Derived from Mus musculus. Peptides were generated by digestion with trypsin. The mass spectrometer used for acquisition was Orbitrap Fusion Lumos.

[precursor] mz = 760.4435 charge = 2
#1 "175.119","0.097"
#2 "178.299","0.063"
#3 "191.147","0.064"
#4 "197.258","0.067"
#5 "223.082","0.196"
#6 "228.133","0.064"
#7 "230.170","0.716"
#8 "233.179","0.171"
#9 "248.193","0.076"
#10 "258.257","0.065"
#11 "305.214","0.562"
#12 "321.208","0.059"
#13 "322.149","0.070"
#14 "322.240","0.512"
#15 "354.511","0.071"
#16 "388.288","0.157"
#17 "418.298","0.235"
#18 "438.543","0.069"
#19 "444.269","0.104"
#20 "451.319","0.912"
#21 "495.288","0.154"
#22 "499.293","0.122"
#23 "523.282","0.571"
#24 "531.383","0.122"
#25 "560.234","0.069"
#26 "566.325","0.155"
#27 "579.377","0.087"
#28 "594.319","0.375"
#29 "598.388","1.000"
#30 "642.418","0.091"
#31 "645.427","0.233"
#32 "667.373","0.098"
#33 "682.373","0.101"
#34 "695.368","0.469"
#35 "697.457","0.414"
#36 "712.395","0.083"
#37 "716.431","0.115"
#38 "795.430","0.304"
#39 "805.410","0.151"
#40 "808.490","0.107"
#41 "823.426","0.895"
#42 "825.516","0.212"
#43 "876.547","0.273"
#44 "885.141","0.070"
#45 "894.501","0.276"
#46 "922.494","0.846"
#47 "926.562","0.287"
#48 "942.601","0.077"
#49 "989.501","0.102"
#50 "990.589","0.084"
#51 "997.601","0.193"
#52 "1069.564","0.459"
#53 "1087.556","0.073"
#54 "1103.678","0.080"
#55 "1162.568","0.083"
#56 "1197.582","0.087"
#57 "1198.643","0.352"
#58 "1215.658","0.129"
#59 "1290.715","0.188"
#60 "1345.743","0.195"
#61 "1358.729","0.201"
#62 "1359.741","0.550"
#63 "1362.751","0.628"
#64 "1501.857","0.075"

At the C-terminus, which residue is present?
K (lysine).

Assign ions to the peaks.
[(451.319, "y_1 +K[+304.2071]"), (598.388, "y_2 +F"), (697.457, "y_3 +V"), (825.516, "y_4 +Q"), (926.562, "y_5 +T"), (997.601, "y_6 +A"), (523.282, "b_1 +[+304.2071]-W[+31.9898]"), (594.319, "b_2 +A"), (695.368, "b_3 +T"), (823.426, "b_4 +Q"), (922.494, "b_5 +V"), (1069.564, "b_6 +F"), (808.490, "y_4-NH3"), (805.410, "b_4-H2O"), (495.288, "a_1"), (566.325, "a_2"), (667.373, "a_3"), (795.430, "a_4"), (894.501, "a_5"), (228.133, "internal QV"), (305.214, "intact tag")]

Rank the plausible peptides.
  [+304.2071]-W[+31.9898]ATQVFK[+304.2071]: 90%

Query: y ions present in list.
y1, y2, y3, y4, y5 and y6.

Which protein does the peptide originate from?
Conserved oligomeric Golgi complex subunit 7 (Cog7, Q3UM29), residues 267 to 273; the same sequence is also encoded elsewhere (other genes: 1).